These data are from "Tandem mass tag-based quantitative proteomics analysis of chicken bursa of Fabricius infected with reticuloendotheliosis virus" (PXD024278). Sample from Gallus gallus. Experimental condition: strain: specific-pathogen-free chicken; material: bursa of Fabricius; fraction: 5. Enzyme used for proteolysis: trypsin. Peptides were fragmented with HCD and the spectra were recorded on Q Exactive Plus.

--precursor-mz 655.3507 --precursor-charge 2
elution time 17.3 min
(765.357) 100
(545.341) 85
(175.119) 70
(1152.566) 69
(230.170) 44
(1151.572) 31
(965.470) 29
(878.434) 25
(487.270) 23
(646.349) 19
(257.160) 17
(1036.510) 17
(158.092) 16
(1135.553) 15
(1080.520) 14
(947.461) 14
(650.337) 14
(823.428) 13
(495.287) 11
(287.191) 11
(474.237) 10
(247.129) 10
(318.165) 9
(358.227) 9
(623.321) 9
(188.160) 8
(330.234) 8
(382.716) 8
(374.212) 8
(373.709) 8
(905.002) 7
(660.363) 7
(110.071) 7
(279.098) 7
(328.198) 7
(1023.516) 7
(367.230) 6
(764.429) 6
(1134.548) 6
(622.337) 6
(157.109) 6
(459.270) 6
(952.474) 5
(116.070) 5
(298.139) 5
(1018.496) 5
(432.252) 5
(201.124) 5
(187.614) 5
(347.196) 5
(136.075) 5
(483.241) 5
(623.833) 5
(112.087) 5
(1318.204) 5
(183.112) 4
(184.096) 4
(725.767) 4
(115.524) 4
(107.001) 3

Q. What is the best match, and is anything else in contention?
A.
#1 [TMT6plex]-GAEYDLSAVR | near certain, 99%

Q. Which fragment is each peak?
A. 112.087 [imm(R-NH3)]; 136.075 [imm(Y)]; 157.109 [y1-H2O]; 158.092 [y1-NH3]; 175.119 [y1]; 183.112 [int LS-H2O]; 201.124 [int LS]; 230.170 [intact tag]; 257.160 [y2-NH3]; 279.098 [int YD]; 287.191 [b1]; 328.198 [y3-NH3]; 330.234 [a2]; 358.227 [b2]; 432.252 [y4]; 459.270 [a3]; 487.270 [b3]; 545.341 [y5]; 622.337 [a4]; 646.349 [p-H2O++]; 650.337 [b4]; 660.363 [y6]; 765.357 [b5]; 823.428 [y7]; 878.434 [b6]; 947.461 [b7-H2O]; 952.474 [y8]; 965.470 [b7]; 1018.496 [b8-H2O]; 1023.516 [y9]; 1036.510 [b8]

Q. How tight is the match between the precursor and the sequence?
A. The error is -0.6 ppm, given a calculated m/z of 655.3511.